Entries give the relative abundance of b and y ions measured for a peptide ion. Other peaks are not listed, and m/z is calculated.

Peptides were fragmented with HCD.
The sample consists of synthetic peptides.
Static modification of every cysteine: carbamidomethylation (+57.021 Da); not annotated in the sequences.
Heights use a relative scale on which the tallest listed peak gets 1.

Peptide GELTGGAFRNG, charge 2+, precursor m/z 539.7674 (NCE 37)
187.071[0.40] <b2>
190.082[0.02] <y2>
300.155[0.09] <b3>
346.183[0.06] <y3>
401.203[0.05] <b4>
493.252[0.15] <y4>
564.289[0.09] <y5>
586.283[0.01] <b7>
621.310[0.27] <y6>
678.332[1.00] <y7>
779.379[0.83] <y8>
892.464[0.17] <y9>

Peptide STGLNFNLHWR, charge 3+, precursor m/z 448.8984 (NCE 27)
175.119[0.13] <y1>
189.087[0.35] <b2>
246.108[0.04] <b3>
249.632[0.05] <y3++>
306.174[0.02] <y4++>
361.198[0.35] <y2>
363.196[0.05] <y5++>
436.730[0.19] <y6++>
493.751[0.63] <y7++>
498.257[0.43] <y3>
550.293[0.21] <y8++>
578.804[1.00] <y9++>
611.341[0.21] <y4>
629.328[0.10] <y10++>
725.384[0.34] <y5>
872.453[0.23] <y6>
986.495[0.22] <y7>

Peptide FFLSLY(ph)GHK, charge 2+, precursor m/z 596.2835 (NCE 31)
147.113[0.03] <y1>
284.172[0.06] <y2>
295.144[0.72] <b2>
341.193[0.10] <y3>
392.673[0.04] <y6++>
408.228[0.05] <b3>
449.215[0.12] <y7++>
495.260[0.02] <b4>
522.749[0.09] <y8++>
584.223[0.22] <y4>
697.307[0.24] <y5>
784.339[1.00] <y6>
897.423[0.92] <y7>
1044.491[0.10] <y8>

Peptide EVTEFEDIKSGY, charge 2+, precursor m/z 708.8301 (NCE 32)
182.081[0.24] <y1>
229.118[0.46] <b2>
239.103[0.11] <y2>
326.135[0.08] <y3>
330.166[0.16] <b3>
454.230[1.00] <y4>
459.209[0.10] <b4>
479.729[0.05] <y8++>
567.314[0.32] <y5>
606.277[0.05] <b5>
682.341[0.26] <y6>
735.320[0.06] <b6>
811.383[0.24] <y7>
850.346[0.02] <b7>
958.452[0.32] <y8>
1087.494[0.07] <y9>
1188.542[0.14] <y10>

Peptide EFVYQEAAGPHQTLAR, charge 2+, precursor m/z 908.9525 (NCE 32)
175.119[0.20] <y1>
246.156[0.12] <y2>
277.118[1.00] <b2>
359.240[0.07] <y3>
376.187[0.45] <b3>
460.288[0.20] <y4>
475.762[0.05] <y9++>
511.281[0.11] <y10++>
539.250[0.06] <b4>
575.802[0.09] <y11++>
588.346[0.13] <y5>
639.831[0.05] <y12++>
667.309[0.07] <b5>
721.363[0.21] <y13++>
770.897[0.09] <y14++>
822.458[0.38] <y7>
867.388[0.05] <b7>
879.480[0.98] <y8>
950.517[0.69] <y9>
1021.554[0.77] <y10>
1150.596[0.70] <y11>
1278.655[0.46] <y12>
1357.617[0.05] <b12>
1441.718[0.37] <y13>

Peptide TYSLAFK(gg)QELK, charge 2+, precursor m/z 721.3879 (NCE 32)
147.113[0.18] <y1>
260.197[0.11] <y2>
265.118[0.47] <b2>
352.150[0.36] <b3>
389.239[0.06] <y3>
453.756[0.05] <y6++>
465.234[0.03] <b4>
489.274[0.08] <y7++>
517.298[0.21] <y4>
536.271[0.03] <b5>
545.816[0.04] <y8++>
589.332[0.06] <y9++>
759.436[0.38] <y5>
906.504[0.70] <y6>
925.478[0.02] <b7>
977.541[1.00] <y7>
1090.625[0.28] <y8>
1177.658[0.81] <y9>

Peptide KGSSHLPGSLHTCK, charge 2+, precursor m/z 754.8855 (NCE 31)
147.113[0.04] <y1>
273.156[0.02] <b3>
307.143[0.26] <y2>
360.188[0.03] <b4>
408.191[0.22] <y3>
497.247[0.18] <b5>
545.250[0.12] <y4>
551.294[0.04] <b11++>
575.295[0.08] <y10++>
601.817[0.06] <b12++>
610.331[0.69] <b6>
658.334[0.04] <y5>
662.327[0.03] <y12++>
681.833[0.18] <b13++>
690.838[0.31] <y13++>
745.366[0.07] <y6>
802.388[0.06] <y7>
899.440[1.00] <y8>
964.521[0.09] <b10>
1012.524[0.12] <y9>
1101.580[0.15] <b11>
1149.583[0.04] <y10>
1202.628[0.09] <b12>
1236.615[0.02] <y11>
1380.669[0.03] <y13>

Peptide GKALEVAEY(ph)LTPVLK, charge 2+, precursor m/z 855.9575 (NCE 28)
147.113[0.17] <y1>
186.124[0.26] <b2>
257.161[0.21] <b3>
260.197[0.33] <y2>
370.245[0.31] <b4>
456.318[0.91] <y4>
499.287[0.31] <b5>
557.366[0.15] <y5>
598.356[0.44] <b6>
669.393[0.16] <b7>
670.450[0.04] <y6>
798.436[0.13] <b8>
913.479[0.16] <y7>
1042.522[0.26] <y8>
1113.559[1.00] <y9>
1154.549[0.06] <b10>
1212.628[0.57] <y10>
1255.597[0.29] <b11>
1341.670[0.30] <y11>
1451.718[0.17] <b13>
1454.754[0.17] <y12>
1525.791[0.17] <y13>
1564.802[0.05] <b14>

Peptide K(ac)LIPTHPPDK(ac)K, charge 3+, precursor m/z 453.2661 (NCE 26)
147.113[0.04] <y1>
265.153[0.01] <y4++>
284.197[0.48] <b2>
313.679[0.50] <y5++>
317.218[0.33] <y2>
366.724[0.07] <b6++>
382.208[0.14] <y6++>
397.281[0.27] <b3>
432.245[0.02] <y3>
432.732[0.05] <y7++>
481.259[1.00] <y8++>
521.290[0.02] <b9++>
529.298[0.19] <y4>
537.801[0.73] <y9++>
594.343[0.09] <y10++>
595.381[0.04] <b5>
626.351[0.75] <y5>
732.440[0.07] <b6>
763.410[0.06] <y6>
864.457[0.05] <y7>
961.510[0.11] <y8>

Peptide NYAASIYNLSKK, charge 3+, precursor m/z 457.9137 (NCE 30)
147.113[0.23] <y1>
275.208[0.11] <y2>
278.114[0.29] <b2>
295.187[0.03] <y5++>
349.151[0.12] <b3>
362.240[0.33] <y3>
376.719[0.15] <y6++>
420.188[0.05] <b4>
433.261[0.20] <y7++>
475.324[0.27] <y4>
476.777[0.53] <y8++>
512.295[0.77] <y9++>
547.814[0.47] <y10++>
589.367[0.52] <y5>
629.346[0.09] <y11++>
752.430[1.00] <y6>
865.514[0.23] <y7>
952.546[0.33] <y8>
1023.583[0.12] <y9>